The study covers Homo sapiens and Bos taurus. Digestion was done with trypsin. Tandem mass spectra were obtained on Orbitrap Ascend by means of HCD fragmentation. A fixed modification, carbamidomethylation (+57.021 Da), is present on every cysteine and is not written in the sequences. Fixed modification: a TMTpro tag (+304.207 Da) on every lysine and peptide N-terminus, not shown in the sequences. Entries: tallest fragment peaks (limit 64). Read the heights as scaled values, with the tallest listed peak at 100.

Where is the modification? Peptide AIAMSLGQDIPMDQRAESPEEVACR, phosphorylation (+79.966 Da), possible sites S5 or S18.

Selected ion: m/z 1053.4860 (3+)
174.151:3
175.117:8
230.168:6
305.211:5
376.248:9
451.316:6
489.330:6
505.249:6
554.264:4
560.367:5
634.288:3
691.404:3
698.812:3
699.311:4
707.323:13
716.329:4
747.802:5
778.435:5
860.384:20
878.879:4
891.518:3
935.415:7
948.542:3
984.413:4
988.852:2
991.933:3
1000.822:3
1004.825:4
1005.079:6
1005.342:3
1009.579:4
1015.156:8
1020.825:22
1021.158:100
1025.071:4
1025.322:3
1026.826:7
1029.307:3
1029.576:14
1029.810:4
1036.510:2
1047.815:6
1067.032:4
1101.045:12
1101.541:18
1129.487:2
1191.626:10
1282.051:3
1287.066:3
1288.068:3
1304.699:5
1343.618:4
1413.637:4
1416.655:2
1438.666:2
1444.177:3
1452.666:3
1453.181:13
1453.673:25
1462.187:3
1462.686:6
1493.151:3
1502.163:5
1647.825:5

AIAMSLGQDIPMDQRAES[+79.9663]PEEVACR, modified at S18. Evidence: b5 at 778.435, b9 at 1191.626 and b13 at 1647.825. Fits S18. Does not fit S5.

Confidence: 0.99
Fragment annotation:
m/z 1020.825: prec-H3PO4+++
m/z 860.384: y7
m/z 1101.541: b18-H3PO4++ isotope
m/z 707.323: y12-H3PO4++
m/z 1101.045: b18-H3PO4++
m/z 1191.626: b9
m/z 376.248: b1
m/z 175.117: y1
m/z 935.415: y16-H3PO4++
m/z 489.330: b2
m/z 1047.815: prec-NH3+++
m/z 505.249: y4
m/z 1647.825: b13
m/z 305.211: whole tag
m/z 778.435: b5
m/z 1304.699: b10
m/z 747.802: y12-NH3++
m/z 560.367: b3
m/z 984.413: y16++
m/z 1413.637: y12-H3PO4
m/z 878.879: y15-H3PO4++
m/z 948.542: b7
m/z 891.518: b6
m/z 634.288: y5
m/z 691.404: b4
m/z 1129.487: y10-H3PO4